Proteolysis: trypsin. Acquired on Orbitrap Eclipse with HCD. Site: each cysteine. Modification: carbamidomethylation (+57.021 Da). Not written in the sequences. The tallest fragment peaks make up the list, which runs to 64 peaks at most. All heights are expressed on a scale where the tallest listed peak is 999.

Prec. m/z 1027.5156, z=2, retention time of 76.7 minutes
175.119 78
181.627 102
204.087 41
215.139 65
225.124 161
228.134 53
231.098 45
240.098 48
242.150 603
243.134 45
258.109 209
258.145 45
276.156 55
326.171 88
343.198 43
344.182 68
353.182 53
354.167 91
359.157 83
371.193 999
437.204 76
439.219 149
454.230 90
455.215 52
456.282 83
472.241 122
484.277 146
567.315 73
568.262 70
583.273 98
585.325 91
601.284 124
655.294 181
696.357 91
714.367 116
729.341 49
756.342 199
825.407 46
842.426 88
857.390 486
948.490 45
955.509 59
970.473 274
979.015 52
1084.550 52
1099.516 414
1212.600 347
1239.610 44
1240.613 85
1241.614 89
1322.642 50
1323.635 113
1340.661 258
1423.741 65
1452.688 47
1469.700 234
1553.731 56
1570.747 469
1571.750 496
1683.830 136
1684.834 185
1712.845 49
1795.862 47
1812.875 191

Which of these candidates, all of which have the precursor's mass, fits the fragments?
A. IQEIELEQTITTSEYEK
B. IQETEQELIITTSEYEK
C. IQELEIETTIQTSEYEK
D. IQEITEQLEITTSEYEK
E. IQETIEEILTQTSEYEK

Answer: D
b and y ions with a match: 15 for A, 16 for B, 12 for C, 22 for D and 15 for E.

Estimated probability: 99%
Labelled peaks: {"215.139": "internal IT", "225.124": "b2-NH3", "231.098": "internal TE", "240.098": "internal QE-H2O", "242.150": "b2", "243.134": "internal EI", "258.109": "internal QE", "258.145": "y2-H2O", "276.156": "y2", "326.171": "internal EIT-H2O", "343.198": "a3", "344.182": "internal EIT", "353.182": "b3-H2O", "354.167": "b3-NH3", "359.157": "internal TEQ", "371.193": "b3", "439.219": "y3", "456.282": "a4", "472.241": "internal QEIT", "484.277": "b4", "567.315": "b5-H2O", "568.262": "y4", "585.325": "b5", "655.294": "y5", "696.357": "b6-H2O", "714.367": "b6", "756.342": "y6", "825.407": "b7-NH3", "842.426": "b7", "857.390": "y7", "955.509": "b8", "970.473": "y8", "1084.550": "b9", "1099.516": "y9", "1212.600": "y10", "1322.642": "y11-H2O", "1323.635": "y11-NH3", "1340.661": "y11", "1452.688": "y12-NH3", "1469.700": "y12", "1553.731": "y13-NH3", "1570.747": "y13", "1571.750": "y13 13C", "1683.830": "y14", "1684.834": "y14 13C", "1795.862": "y15-NH3", "1812.875": "y15"}